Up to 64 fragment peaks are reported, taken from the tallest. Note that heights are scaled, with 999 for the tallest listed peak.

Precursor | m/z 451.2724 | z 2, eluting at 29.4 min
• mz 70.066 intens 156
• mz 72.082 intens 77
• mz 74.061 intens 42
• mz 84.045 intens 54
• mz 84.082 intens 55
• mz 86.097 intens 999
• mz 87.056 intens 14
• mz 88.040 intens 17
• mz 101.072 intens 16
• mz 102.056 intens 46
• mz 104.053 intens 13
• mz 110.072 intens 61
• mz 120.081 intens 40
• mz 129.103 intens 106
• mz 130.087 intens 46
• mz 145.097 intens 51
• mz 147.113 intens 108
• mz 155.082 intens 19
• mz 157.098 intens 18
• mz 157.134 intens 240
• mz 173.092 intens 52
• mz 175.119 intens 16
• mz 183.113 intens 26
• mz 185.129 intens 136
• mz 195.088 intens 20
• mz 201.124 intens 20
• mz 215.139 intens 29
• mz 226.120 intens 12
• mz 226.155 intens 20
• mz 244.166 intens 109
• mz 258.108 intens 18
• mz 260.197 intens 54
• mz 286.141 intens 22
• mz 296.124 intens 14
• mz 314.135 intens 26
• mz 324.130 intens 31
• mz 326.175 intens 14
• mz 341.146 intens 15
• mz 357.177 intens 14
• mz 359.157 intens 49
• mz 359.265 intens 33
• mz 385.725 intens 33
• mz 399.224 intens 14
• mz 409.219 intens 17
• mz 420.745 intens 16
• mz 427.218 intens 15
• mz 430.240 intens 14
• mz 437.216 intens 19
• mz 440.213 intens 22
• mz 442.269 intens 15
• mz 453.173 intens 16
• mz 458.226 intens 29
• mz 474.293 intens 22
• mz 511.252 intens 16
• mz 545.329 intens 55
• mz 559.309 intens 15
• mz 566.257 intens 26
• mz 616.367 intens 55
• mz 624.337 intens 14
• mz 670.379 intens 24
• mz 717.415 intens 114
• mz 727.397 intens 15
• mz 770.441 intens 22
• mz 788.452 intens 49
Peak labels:
147.113,y1 +K
260.197,y2 +L
359.265,y3 +V
474.293,y4 +D
545.329,y5 +A
616.367,y6 +A
717.415,y7 +T
788.452,y8 +A
185.129,b2 +LA
129.103,y1-H2O
130.087,y1-NH3
770.441,y8-H2O
385.725,y8-H2O++
624.337,b7-H2O
157.134,a2
442.269,precursor-H2O++
145.097,int AT-CO
155.082,int AT-H2O
173.092,int AT
258.108,int AAD
286.141,int ADV
357.177,int AADV
359.157,int TAAD
399.224,int ADVL
72.082,imm(V)
74.061,imm(T)
84.082,imm(K-NH3)
86.097,imm(L/I)
88.040,imm(D)
Possible identities:
1. LATAADVLK	secure
Elemental formula: C40H72N10O13 | Cleavages seen: 8 of 8 | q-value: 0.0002 | Observed mass: 900.530 Da | Stretches of unproven order: none

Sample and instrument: The digestion used trypsin. The experiment used HCD for fragmentation.